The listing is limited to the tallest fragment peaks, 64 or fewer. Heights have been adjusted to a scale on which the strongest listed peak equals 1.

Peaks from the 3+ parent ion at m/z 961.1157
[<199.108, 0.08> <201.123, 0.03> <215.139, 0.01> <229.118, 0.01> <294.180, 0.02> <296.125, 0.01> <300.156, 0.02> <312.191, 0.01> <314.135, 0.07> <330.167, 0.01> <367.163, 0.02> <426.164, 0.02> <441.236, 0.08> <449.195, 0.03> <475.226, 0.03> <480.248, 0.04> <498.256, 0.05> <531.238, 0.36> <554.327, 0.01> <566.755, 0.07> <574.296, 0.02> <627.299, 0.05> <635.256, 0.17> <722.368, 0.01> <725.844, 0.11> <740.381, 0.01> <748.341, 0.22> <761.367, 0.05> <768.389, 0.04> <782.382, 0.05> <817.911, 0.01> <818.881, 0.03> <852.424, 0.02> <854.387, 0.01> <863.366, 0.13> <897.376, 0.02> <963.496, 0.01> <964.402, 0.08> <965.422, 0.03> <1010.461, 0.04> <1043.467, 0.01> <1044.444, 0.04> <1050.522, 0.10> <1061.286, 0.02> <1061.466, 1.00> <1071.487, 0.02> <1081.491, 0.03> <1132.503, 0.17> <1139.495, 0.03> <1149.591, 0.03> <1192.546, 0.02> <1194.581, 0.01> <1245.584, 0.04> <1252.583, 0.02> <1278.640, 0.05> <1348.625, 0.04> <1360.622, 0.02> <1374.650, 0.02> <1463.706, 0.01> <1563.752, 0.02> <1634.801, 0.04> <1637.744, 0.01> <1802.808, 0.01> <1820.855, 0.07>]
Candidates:
  GEPTLELNDKGGYFDLAPTDLGENC[+57.0215]R (prob. 0.99)
Mods: carbamidomethylation on C25
Precursor error: +0.6 ppm
Matched intensity: 78%
Cleavages seen: 13 of 25
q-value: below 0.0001
Species: Bacillus subtilis
Observed mass: 2880.325 Da
Annotation:
mz,ion
449.20,y3+
635.26,y5+
748.34,y6+
863.37,y7+
964.40,y8+
1061.47,y9+
531.24,y9++
1132.50,y10+
566.76,y10++
1245.58,y11+
1360.62,y12+
1071.49,y19++
1192.55,y21++
498.26,b5+
627.30,b6+
740.38,b7+
1374.65,b13+
761.37,b14++
818.88,b15++
1820.86,b17+
1043.47,y9-H2O+
1044.44,y9-NH3+
367.16,b4-H2O+
480.25,b5-H2O+
722.37,b7-H2O+
199.11,internal PT
215.14,internal TL
229.12,internal DL
294.18,internal PTL-H2O
296.13,internal PTD-H2O
300.16,internal DLA
312.19,internal PTL
314.14,internal PTD
426.16,internal YFD
441.24,internal EPTL
Probable co-eluting peptide: SLEEGQEVSFEIVEGNR, charge 2, m/z 961.46; its peaks: b2+ 201.12, b3+ 330.17, y4+ 475.23, y5+ 574.30, y8+ 963.50, y9+ 1050.52, y10+ 1149.59, y11+ 1278.64, b12+ 1348.63, y13+ 1463.71

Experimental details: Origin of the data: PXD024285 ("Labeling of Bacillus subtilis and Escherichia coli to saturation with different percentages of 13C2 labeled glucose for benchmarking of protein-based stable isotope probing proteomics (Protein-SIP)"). Organisms in this study: Escherichia coli and Bacillus subtilis subsp. subtilis 6051-HGW. Sample details: strain: ATCC 6051; material: cells; medium: Bacillus minimal medium with glucose; treatment: glucose-2-13C labeling; dose: 0% 13C2 glucose (natural abundance). Protease: trypsin. How were the spectra acquired? On Q Exactive Plus, using HCD.